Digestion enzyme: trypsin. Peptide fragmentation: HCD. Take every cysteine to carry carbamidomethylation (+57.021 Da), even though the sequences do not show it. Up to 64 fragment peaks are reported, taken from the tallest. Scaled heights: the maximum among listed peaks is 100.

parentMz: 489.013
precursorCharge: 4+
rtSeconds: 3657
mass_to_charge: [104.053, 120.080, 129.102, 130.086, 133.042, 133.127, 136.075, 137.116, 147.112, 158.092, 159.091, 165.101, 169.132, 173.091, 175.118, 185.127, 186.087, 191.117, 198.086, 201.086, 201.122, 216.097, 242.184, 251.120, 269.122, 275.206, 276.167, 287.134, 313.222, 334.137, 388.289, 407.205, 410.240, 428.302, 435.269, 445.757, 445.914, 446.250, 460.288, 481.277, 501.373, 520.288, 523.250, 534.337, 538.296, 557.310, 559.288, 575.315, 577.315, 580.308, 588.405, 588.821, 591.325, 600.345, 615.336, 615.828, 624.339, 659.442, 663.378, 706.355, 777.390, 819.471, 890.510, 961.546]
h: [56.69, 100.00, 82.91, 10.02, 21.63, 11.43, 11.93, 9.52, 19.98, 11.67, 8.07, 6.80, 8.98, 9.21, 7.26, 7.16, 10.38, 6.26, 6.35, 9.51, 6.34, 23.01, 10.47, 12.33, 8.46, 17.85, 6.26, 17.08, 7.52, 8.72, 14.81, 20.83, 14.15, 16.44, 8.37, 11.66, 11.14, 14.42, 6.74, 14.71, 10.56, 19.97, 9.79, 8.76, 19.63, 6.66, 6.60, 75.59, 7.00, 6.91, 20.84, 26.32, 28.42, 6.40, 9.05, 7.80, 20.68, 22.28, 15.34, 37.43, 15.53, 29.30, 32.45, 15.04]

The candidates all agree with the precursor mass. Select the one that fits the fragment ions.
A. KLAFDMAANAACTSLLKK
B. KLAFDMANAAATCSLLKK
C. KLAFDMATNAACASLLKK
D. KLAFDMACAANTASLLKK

Option C. Matches among the b and y ions: 13 for A, 13 for B, 21 for C and 14 for D.

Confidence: very high
Fragment ions: 104.05 imm M; 120.08 imm F; 129.10 y1-H2O; 130.09 y1-NH3; 133.04 imm C(cam); 147.11 y1; 158.09 NA-CO internal; 173.09 AT internal; 185.13 LA internal; 186.09 NA internal; 198.09 TN-H2O internal; 201.12 SL internal; 216.10 TN internal; 242.18 b2; 269.12 ATN-H2O internal; 275.21 y2; 287.13 ATN internal; 313.22 b3; 334.14 AFD internal; 388.29 y3; 410.24 y7^2+; 445.76 y8^2+; 460.29 b4; 481.28 y9^2+; 501.37 y4; 538.30 y10^2+; 557.31 b5-H2O; 575.32 b5; 580.31 y11-NH3^2+; 588.41 y5; 588.82 y11^2+; 615.34 y12-H2O^2+; 615.83 y12-NH3^2+; 624.34 y12^2+; 659.44 y6; 706.36 b6; 777.39 b7; 819.47 y7; 890.51 y8; 961.55 y9